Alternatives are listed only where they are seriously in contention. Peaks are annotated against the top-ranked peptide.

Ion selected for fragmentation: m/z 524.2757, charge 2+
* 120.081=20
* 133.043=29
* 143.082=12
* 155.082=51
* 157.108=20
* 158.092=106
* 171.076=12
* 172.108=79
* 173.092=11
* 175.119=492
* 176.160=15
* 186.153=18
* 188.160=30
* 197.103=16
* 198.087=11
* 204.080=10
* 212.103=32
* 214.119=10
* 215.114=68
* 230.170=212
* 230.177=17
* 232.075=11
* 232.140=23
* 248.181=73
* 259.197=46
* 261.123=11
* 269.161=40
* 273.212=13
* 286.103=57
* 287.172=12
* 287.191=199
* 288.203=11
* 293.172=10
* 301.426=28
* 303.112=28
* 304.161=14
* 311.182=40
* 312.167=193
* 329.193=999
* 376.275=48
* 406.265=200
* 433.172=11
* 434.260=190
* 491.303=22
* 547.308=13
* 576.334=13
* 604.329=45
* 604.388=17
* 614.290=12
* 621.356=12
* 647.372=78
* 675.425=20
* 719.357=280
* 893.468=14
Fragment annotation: 175.119 (y1) | 232.140 (y2) | 329.193 (y3) | 614.290 (y6) | 287.191 (b1) | 434.260 (b2) | 547.308 (b3) | 604.329 (b4) | 719.357 (b5) | 157.108 (y1-H2O) | 158.092 (y1-NH3) | 215.114 (y2-NH3) | 311.182 (y3-H2O) | 312.167 (y3-NH3) | 259.197 (a1) | 406.265 (a2) | 576.334 (a4) | 143.082 (int P[+15.9949]G-CO) | 155.082 (int PG) | 171.076 (int P[+15.9949]G) | 261.123 (int FP[+15.9949]) | 286.103 (int P[+15.9949]GD) | 433.172 (int FP[+15.9949]GD) | 120.081 (F immonium) | 230.170 (whole tag)
Peptide call: [+229.1629]-GFP[+15.9949]GDPGR
Reliability: good
Next best: none
Mods: a TMT 6/10/11-plex tag on the N-terminus and oxidation on P3
Molecular formula: C43[13C]4H71N12[15N]O14
Precursor mass error: +2.0 ppm
Matched intensity: 82%
Bonds covered: 7 of 7
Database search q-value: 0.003
From protein: Collagen alpha-2(IV) chain (Col4a2, P08122)

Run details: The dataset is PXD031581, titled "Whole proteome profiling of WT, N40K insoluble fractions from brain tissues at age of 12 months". The sample material stems from Mus musculus. The sample: run type: fraction series; material: hippocampus; time: 12 months of age; extract: RIPA-insoluble fraction (8 M urea, 2% SDS); tmt mix: wild type and N40K transgenic; fraction: 33. The protease here was trypsin. Spectra from Q Exactive HF, fragmentation method HCD.